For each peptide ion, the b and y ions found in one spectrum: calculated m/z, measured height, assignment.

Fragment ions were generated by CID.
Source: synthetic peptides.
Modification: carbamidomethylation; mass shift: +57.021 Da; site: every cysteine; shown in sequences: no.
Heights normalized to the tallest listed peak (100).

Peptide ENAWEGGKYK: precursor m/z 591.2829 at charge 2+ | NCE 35
mz: 244.093 ab: 11 ion: b2
mz: 310.176 ab: 22 ion: y2
mz: 315.130 ab: 22 ion: b3
mz: 469.740 ab: 22 ion: y8^2
mz: 495.293 ab: 11 ion: y4
mz: 526.762 ab: 56 ion: y9^2
mz: 552.314 ab: 100 ion: y5
mz: 630.252 ab: 11 ion: b5
mz: 681.357 ab: 89 ion: y6
mz: 867.436 ab: 78 ion: y7
mz: 938.473 ab: 44 ion: y8
mz: 1035.453 ab: 22 ion: b9

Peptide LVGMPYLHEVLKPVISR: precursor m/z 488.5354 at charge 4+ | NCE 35
mz: 213.160 ab: 4 ion: b2
mz: 517.640 ab: 26 ion: y13^3
mz: 561.320 ab: 1 ion: y14^3
mz: 580.327 ab: 100 ion: y15^3
mz: 613.350 ab: 5 ion: y16^3
mz: 775.956 ab: 4 ion: y13^2

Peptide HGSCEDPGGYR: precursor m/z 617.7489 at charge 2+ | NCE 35
mz: 195.088 ab: 5 ion: b2
mz: 477.193 ab: 1 ion: y8^2
mz: 520.709 ab: 1 ion: y9^2
mz: 549.278 ab: 100 ion: y5
mz: 571.193 ab: 3 ion: b5
mz: 664.305 ab: 3 ion: y6
mz: 686.220 ab: 73 ion: b6
mz: 793.348 ab: 2 ion: y7
mz: 953.378 ab: 3 ion: y8
mz: 1040.410 ab: 10 ion: y9
mz: 1060.379 ab: 2 ion: b10
mz: 1097.432 ab: 9 ion: y10

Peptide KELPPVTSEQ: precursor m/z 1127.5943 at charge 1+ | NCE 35
mz: 464.199 ab: 2 ion: y4
mz: 660.320 ab: 5 ion: y6
mz: 664.403 ab: 9 ion: b6
mz: 757.373 ab: 100 ion: y7
mz: 765.451 ab: 11 ion: b7
mz: 852.483 ab: 7 ion: b8
mz: 870.457 ab: 16 ion: y8
mz: 981.525 ab: 27 ion: b9
mz: 999.499 ab: 4 ion: y9

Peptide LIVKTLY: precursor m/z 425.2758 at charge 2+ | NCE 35
mz: 182.081 ab: 7 ion: y1
mz: 227.175 ab: 35 ion: b2
mz: 227.673 ab: 4 ion: b4^2
mz: 326.244 ab: 2 ion: b3
mz: 524.308 ab: 6 ion: y4
mz: 623.376 ab: 100 ion: y5
mz: 668.471 ab: 10 ion: b6
mz: 736.460 ab: 2 ion: y6

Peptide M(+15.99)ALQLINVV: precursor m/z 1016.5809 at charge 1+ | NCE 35
mz: 332.164 ab: 1 ion: b3
mz: 460.222 ab: 3 ion: b4
mz: 573.307 ab: 8 ion: b5
mz: 685.424 ab: 3 ion: y6
mz: 686.391 ab: 22 ion: b6
mz: 798.508 ab: 2 ion: y7
mz: 800.433 ab: 10 ion: b7
mz: 899.502 ab: 100 ion: b8

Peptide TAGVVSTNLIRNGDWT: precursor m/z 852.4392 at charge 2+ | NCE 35
mz: 306.145 ab: 6 ion: y2
mz: 329.182 ab: 5 ion: b4
mz: 421.172 ab: 2 ion: y3
mz: 428.250 ab: 9 ion: b5
mz: 478.193 ab: 2 ion: y4
mz: 515.282 ab: 4 ion: b6
mz: 556.825 ab: 4 ion: b11^2
mz: 592.236 ab: 8 ion: y5
mz: 613.846 ab: 9 ion: b12^2
mz: 616.330 ab: 2 ion: b7
mz: 642.357 ab: 3 ion: b13^2
mz: 688.352 ab: 6 ion: y12^2
mz: 699.870 ab: 39 ion: b14^2
mz: 730.373 ab: 7 ion: b8
mz: 737.886 ab: 2 ion: y13^2
mz: 748.337 ab: 46 ion: y6
mz: 766.397 ab: 12 ion: y14^2
mz: 792.910 ab: 100 ion: b15^2
mz: 801.915 ab: 4 ion: y15^2
mz: 843.457 ab: 29 ion: b9
mz: 861.421 ab: 10 ion: y7
mz: 956.541 ab: 22 ion: b10
mz: 974.505 ab: 4 ion: y8
mz: 1088.548 ab: 8 ion: y9
mz: 1112.642 ab: 47 ion: b11
mz: 1189.596 ab: 3 ion: y10
mz: 1226.685 ab: 11 ion: b12
mz: 1276.628 ab: 20 ion: y11
mz: 1283.707 ab: 6 ion: b13
mz: 1375.696 ab: 16 ion: y12
mz: 1398.734 ab: 31 ion: b14

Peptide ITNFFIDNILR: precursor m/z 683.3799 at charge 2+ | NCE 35
mz: 215.139 ab: 3 ion: b2
mz: 288.203 ab: 11 ion: y2
mz: 329.182 ab: 6 ion: b3
mz: 401.287 ab: 6 ion: y3
mz: 476.250 ab: 20 ion: b4
mz: 515.330 ab: 16 ion: y4
mz: 519.293 ab: 2 ion: y8^2
mz: 576.314 ab: 14 ion: y9^2
mz: 623.319 ab: 22 ion: b5
mz: 626.838 ab: 16 ion: y10^2
mz: 630.357 ab: 53 ion: y5
mz: 736.403 ab: 16 ion: b6
mz: 743.441 ab: 67 ion: y6
mz: 851.430 ab: 9 ion: b7
mz: 890.509 ab: 100 ion: y7
mz: 965.473 ab: 3 ion: b8
mz: 1037.578 ab: 23 ion: y8
mz: 1078.557 ab: 9 ion: b9
mz: 1151.621 ab: 29 ion: y9
mz: 1191.641 ab: 10 ion: b10
mz: 1252.668 ab: 4 ion: y10

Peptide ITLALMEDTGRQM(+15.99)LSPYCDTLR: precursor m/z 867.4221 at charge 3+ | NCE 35
mz: 288.203 ab: 1 ion: y2
mz: 328.223 ab: 2 ion: b3
mz: 389.251 ab: 3 ion: y3
mz: 399.260 ab: 5 ion: b4
mz: 414.189 ab: 1 ion: y6^2
mz: 462.716 ab: 18 ion: y7^2
mz: 504.278 ab: 4 ion: y4
mz: 506.232 ab: 7 ion: y8^2
mz: 512.344 ab: 6 ion: b5
mz: 562.774 ab: 2 ion: y9^2
mz: 601.316 ab: 1 ion: b11^2
mz: 636.292 ab: 4 ion: y10^2
mz: 643.385 ab: 7 ion: b6
mz: 664.308 ab: 8 ion: y5
mz: 665.345 ab: 10 ion: b12^2
mz: 700.321 ab: 14 ion: y11^2
mz: 738.863 ab: 63 ion: b13^2
mz: 772.427 ab: 11 ion: b7
mz: 778.371 ab: 18 ion: y12^2
mz: 795.405 ab: 43 ion: b14^2
mz: 806.882 ab: 28 ion: y13^2
mz: 827.372 ab: 13 ion: y6
mz: 838.921 ab: 100 ion: b15^2
mz: 857.406 ab: 8 ion: y14^2
mz: 887.454 ab: 4 ion: b8
mz: 914.919 ab: 12 ion: y15^2
mz: 924.424 ab: 86 ion: y7
mz: 968.979 ab: 3 ion: b17^2
mz: 979.441 ab: 36 ion: y16^2
mz: 988.502 ab: 9 ion: b9
mz: 1011.456 ab: 45 ion: y8
mz: 1045.523 ab: 56 ion: b10
mz: 1048.994 ab: 3 ion: b18^2
mz: 1101.503 ab: 39 ion: y18^2
mz: 1106.508 ab: 3 ion: b19^2
mz: 1124.541 ab: 12 ion: y9
mz: 1137.022 ab: 22 ion: y19^2
mz: 1157.032 ab: 4 ion: b20^2
mz: 1193.564 ab: 20 ion: y20^2
mz: 1201.625 ab: 13 ion: b11
mz: 1213.574 ab: 5 ion: b21^2
mz: 1244.087 ab: 4 ion: y21^2
mz: 1271.576 ab: 5 ion: y10
mz: 1329.683 ab: 5 ion: b12
mz: 1399.634 ab: 2 ion: y11
mz: 1476.719 ab: 3 ion: b13
mz: 1589.803 ab: 4 ion: b14
mz: 1676.835 ab: 6 ion: b15

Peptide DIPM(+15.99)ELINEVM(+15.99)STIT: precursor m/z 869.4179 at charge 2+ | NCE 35
mz: 568.265 ab: 12 ion: y5
mz: 667.333 ab: 25 ion: y6
mz: 715.333 ab: 31 ion: b6
mz: 796.376 ab: 25 ion: y7
mz: 828.417 ab: 100 ion: b7
mz: 910.419 ab: 69 ion: y8
mz: 942.460 ab: 19 ion: b8
mz: 1023.503 ab: 19 ion: y9
mz: 1071.503 ab: 38 ion: b9
mz: 1136.587 ab: 6 ion: y10
mz: 1170.571 ab: 19 ion: b10
mz: 1265.629 ab: 6 ion: y11
mz: 1317.606 ab: 12 ion: b11
mz: 1505.686 ab: 12 ion: b13

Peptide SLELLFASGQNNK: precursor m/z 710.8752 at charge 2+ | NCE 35
mz: 261.156 ab: 7 ion: y2
mz: 330.166 ab: 12 ion: b3
mz: 359.678 ab: 2 ion: y7^2
mz: 375.199 ab: 24 ion: y3
mz: 433.212 ab: 3 ion: y8^2
mz: 443.250 ab: 17 ion: b4
mz: 489.754 ab: 3 ion: y9^2
mz: 503.257 ab: 12 ion: y4
mz: 546.296 ab: 7 ion: y10^2
mz: 556.334 ab: 52 ion: b5
mz: 560.279 ab: 78 ion: y5
mz: 610.817 ab: 22 ion: y11^2
mz: 647.311 ab: 90 ion: y6
mz: 667.359 ab: 12 ion: y12^2
mz: 703.403 ab: 21 ion: b6
mz: 718.348 ab: 48 ion: y7
mz: 774.440 ab: 62 ion: b7
mz: 861.472 ab: 55 ion: b8
mz: 865.416 ab: 100 ion: y8
mz: 918.493 ab: 12 ion: b9
mz: 978.500 ab: 22 ion: y9
mz: 1046.552 ab: 28 ion: b10
mz: 1091.584 ab: 12 ion: y10
mz: 1160.595 ab: 12 ion: b11
mz: 1220.627 ab: 2 ion: y11
mz: 1274.638 ab: 16 ion: b12

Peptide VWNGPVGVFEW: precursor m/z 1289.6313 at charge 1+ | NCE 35
mz: 457.219 ab: 3 ion: b4
mz: 481.208 ab: 6 ion: y3
mz: 637.298 ab: 11 ion: y5
mz: 653.341 ab: 37 ion: b6
mz: 710.362 ab: 15 ion: b7
mz: 736.366 ab: 3 ion: y6
mz: 809.430 ab: 58 ion: b8
mz: 833.419 ab: 69 ion: y7
mz: 890.441 ab: 100 ion: y8
mz: 956.499 ab: 40 ion: b9
mz: 1004.484 ab: 60 ion: y9
mz: 1085.542 ab: 73 ion: b10